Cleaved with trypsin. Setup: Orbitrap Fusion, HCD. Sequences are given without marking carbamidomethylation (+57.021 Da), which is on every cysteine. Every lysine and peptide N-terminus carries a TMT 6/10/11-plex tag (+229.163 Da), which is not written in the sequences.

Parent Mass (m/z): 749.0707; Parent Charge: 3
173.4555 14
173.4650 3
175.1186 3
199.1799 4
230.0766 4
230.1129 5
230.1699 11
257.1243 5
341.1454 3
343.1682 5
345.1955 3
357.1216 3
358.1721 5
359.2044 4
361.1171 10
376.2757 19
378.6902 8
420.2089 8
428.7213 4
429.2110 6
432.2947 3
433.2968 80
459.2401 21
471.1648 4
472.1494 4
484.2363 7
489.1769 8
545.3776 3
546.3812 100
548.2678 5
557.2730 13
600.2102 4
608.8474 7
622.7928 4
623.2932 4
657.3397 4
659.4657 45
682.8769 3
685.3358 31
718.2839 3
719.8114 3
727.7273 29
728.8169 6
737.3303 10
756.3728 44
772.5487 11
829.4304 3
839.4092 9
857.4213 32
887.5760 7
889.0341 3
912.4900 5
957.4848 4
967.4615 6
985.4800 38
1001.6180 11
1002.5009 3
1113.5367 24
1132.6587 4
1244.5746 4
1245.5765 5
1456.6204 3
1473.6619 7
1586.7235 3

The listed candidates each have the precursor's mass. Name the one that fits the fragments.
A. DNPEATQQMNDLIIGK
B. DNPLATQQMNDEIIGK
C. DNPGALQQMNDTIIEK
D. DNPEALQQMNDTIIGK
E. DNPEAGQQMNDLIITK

Option A.

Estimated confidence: 0.99
Labelled peaks: 376.2757 -> y1 +K, 433.2968 -> y2 +G, 546.3812 -> y3 +I, 659.4657 -> y4 +I, 772.5487 -> y5 +L, 887.5760 -> y6 +D, 1001.6180 -> y7 +N, 1132.6587 -> y8 +M, 345.1955 -> b1 +D, 459.2401 -> b2 +N, 685.3358 -> b4 +PE, 756.3728 -> b5 +A, 857.4213 -> b6 +T, 985.4800 -> b7 +Q, 1113.5367 -> b8 +Q, 1244.5746 -> b9 +M, 1586.7235 -> b12 +NDL, 839.4092 -> b6-H2O, 967.4615 -> b7-H2O, 1456.6204 -> b11-NH3, 657.3397 -> a4, 829.4304 -> a6, 957.4848 -> a7, 230.0766 -> int. ND, 230.1129 -> int. TQ, 257.1243 -> int. QQ, 341.1454 -> int. NPE, 358.1721 -> int. TQQ, 361.1171 -> int. MND, 429.2110 -> int. ATQQ, 489.1769 -> int. QMND, 230.1699 -> intact tag, 1245.5765 -> b9 13C